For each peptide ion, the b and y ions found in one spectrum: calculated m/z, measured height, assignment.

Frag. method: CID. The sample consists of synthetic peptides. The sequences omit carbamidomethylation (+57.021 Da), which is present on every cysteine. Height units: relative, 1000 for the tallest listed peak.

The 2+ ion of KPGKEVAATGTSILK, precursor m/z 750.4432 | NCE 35
226.155	70 <b2>
260.197	90 <y2>
283.176	70 <b3>
373.281	30 <y3>
411.271	90 <b4>
460.313	70 <y4>
470.267	10 <b10^2>
520.790	30 <b11^2>
540.314	70 <b5>
561.361	50 <y5>
564.306	90 <b12^2>
609.359	70 <y12^2>
618.382	130 <y6>
620.848	180 <b13^2>
637.869	130 <y13^2>
639.382	160 <b6>
677.390	430 <b14^2>
686.396	1000 <y14^2>
710.420	170 <b7>
719.430	270 <y7>
781.457	170 <b8>
790.467	180 <y8>
861.504	430 <y9>
882.504	110 <b9>
939.526	30 <b10>
960.572	320 <y10>
1040.573	60 <b11>
1089.615	420 <y11>
1127.605	70 <b12>
1217.710	130 <y12>
1240.690	320 <b13>
1274.731	320 <y13>
1353.774	180 <b14>
1371.784	170 <y14>

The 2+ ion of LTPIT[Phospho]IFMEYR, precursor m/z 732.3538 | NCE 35
338.182	40 <y2>
467.225	30 <y3>
576.762	100 <y8^2>
598.265	90 <y4>
625.288	1000 <y9^2>
675.812	50 <y10^2>
719.374	20 <b6>
745.334	150 <y5>
858.418	20 <y6>
1039.432	20 <y7>
1249.569	30 <y9>

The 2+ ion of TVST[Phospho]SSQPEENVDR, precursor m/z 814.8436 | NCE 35
288.155	10 <b3>
290.146	30 <y2>
469.169	20 <b4>
503.257	110 <y4>
556.201	30 <b5>
632.300	70 <y5>
643.233	30 <b6>
714.786	110 <y12^2>
761.342	60 <y6>
771.292	180 <b7>
858.395	1000 <y7>
986.454	110 <y8>
997.387	10 <b9>
1073.486	130 <y9>
1126.430	20 <b10>
1160.518	60 <y10>
1339.541	20 <b12>
1428.564	20 <y12>
1454.568	30 <b13>

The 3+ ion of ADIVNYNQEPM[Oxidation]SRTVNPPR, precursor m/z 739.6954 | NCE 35
272.172	10 <y2>
300.155	90 <b3>
369.224	20 <y3>
399.224	80 <b4>
463.762	20 <y8^2>
483.267	50 <y4>
513.267	40 <b5>
582.336	10 <y5>
585.806	350 <y10^2>
650.327	180 <y11^2>
676.330	80 <b6>
683.383	10 <y6>
714.357	110 <y12^2>
771.378	420 <y13^2>
790.373	20 <b7>
852.910	330 <y14^2>
867.909	20 <b15^2>
909.931	1000 <y15^2>
918.432	40 <b8>
924.931	20 <b16^2>
959.465	290 <y16^2>
1016.007	30 <y17^2>
1047.474	70 <b9>

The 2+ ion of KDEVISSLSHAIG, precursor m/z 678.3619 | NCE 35
244.129	30 <b2>
260.160	20 <y3>
373.172	20 <b3>
397.219	30 <y4>
472.240	40 <b4>
484.251	50 <y5>
548.785	250 <b10^2>
556.801	30 <y11^2>
584.304	950 <b11^2>
585.324	510 <b5>
597.336	40 <y6>
614.314	110 <y12^2>
640.846	1000 <b12^2>
684.367	10 <y7>
759.388	30 <b7>
771.400	200 <y8>
872.472	70 <b8>
884.484	110 <y9>
959.504	80 <b9>
983.552	40 <y10>
1096.563	40 <b10>
1112.595	40 <y11>
1167.600	40 <b11>
1227.622	80 <y12>

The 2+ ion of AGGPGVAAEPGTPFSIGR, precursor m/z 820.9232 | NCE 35
340.162	20 <b5>
432.257	20 <y4>
439.230	140 <b6>
510.267	80 <b7>
581.304	70 <b8>
676.378	200 <y6>
710.347	400 <b9>
728.383	130 <y15^2>
756.894	110 <y16^2>
777.425	20 <y7>
834.447	20 <y8>
864.421	10 <b11>
931.500	1000 <y9>
965.469	140 <b12>
1060.542	230 <y10>
1131.579	260 <y11>
1202.616	390 <y12>
1209.590	10 <b14>
1301.685	10 <y13>
1409.706	50 <b16>

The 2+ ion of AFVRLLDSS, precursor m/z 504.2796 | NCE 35
193.082	60 <y2>
219.113	90 <b2>
308.109	220 <y3>
318.181	30 <b3>
345.693	10 <y6^2>
350.729	20 <b6^2>
395.227	20 <y7^2>
408.242	70 <b7^2>
421.193	60 <y4>
451.758	280 <b8^2>
468.761	60 <y8^2>
474.282	100 <b4>
534.277	60 <y5>
587.366	90 <b5>
690.378	90 <y6>
700.450	1000 <b6>
789.446	230 <y7>
815.477	310 <b7>
902.509	100 <b8>

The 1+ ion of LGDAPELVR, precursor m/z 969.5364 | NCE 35
387.271	30 <y3>
516.314	10 <y4>
613.367	30 <y5>
684.404	1000 <y6>
795.425	10 <b8>
799.431	30 <y7>

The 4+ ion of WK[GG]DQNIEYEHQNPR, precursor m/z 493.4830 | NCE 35
272.172	10 <y2>
315.151	20 <y7^3>
326.170	20 <y5^2>
336.659	20 <b4^2>
358.165	20 <y8^3>
386.215	30 <y3>
390.691	50 <y6^2>
393.680	70 <b5^2>
395.860	80 <y9^3>
429.224	20 <b2>
433.874	50 <y10^3>
450.222	210 <b6^2>
472.223	290 <y7^2>
476.560	30 <y11^3>
514.273	10 <y4>
514.743	60 <b7^2>
529.239	50 <b11^3>
536.744	1000 <y8^2>
544.251	20 <b3>
593.286	140 <y9^2>
596.275	30 <b8^2>
599.604	20 <b13^3>
650.307	70 <y10^2>
651.332	10 <y5>
672.310	20 <b4>
780.375	70 <y6>
786.353	100 <b5>

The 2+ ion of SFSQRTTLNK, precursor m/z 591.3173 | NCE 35
235.108	130 <b2>
261.156	300 <y2>
322.140	40 <b3>
374.240	110 <y3>
404.701	10 <b7^2>
430.751	60 <y7^2>
450.198	10 <b4>
461.243	10 <b8^2>
474.267	650 <y8^2>
475.287	100 <y4>
518.265	30 <b9^2>
547.801	170 <y9^2>
576.335	200 <y5>
606.299	160 <b5>
707.347	140 <b6>
732.436	140 <y6>
808.395	330 <b7>
860.495	120 <y7>
921.479	1000 <b8>
947.527	480 <y8>
1035.522	810 <b9>